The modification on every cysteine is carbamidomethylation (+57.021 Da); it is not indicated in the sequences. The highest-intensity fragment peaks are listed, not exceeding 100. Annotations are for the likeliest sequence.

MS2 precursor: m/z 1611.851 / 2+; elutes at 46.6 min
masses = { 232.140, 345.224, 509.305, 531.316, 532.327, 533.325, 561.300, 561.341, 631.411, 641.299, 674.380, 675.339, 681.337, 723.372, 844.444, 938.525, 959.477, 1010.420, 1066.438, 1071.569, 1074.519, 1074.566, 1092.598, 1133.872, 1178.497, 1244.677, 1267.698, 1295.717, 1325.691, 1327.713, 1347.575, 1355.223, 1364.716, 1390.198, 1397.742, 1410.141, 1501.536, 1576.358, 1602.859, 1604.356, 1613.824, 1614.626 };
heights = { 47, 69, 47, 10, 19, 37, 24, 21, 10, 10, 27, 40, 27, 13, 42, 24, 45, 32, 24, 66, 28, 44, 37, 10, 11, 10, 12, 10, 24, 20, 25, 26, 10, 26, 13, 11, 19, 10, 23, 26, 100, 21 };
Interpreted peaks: y2 (232.14); y3 (345.22); y5 (531.32); y24²⁺ (1325.69); y26²⁺ (1397.74); b9 (844.44); b11 (1071.57); b13 (1267.70); precursor-H2O²⁺ (1602.86)
Top candidate: SIEVSGTGINIPVQLDNELQELENVSVLGR (high, 90%)
Calculated monoisotopic mass: 3221.6780 Da; Residues the ladder does not order: S1-V4, S5-G6, T7-I9, N10-I11, P12-V13, Q14-V25, S26-V27, G29-R30

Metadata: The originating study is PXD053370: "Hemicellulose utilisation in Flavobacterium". Source organism: Flavobacterium sp. F52. Sample conditions: strain: DSM2064 (UW101); material: whole cells; medium: minimal A medium with xyloglucan. Proteolysis: trypsin. The experiment used Orbitrap Fusion as its mass spectrometer.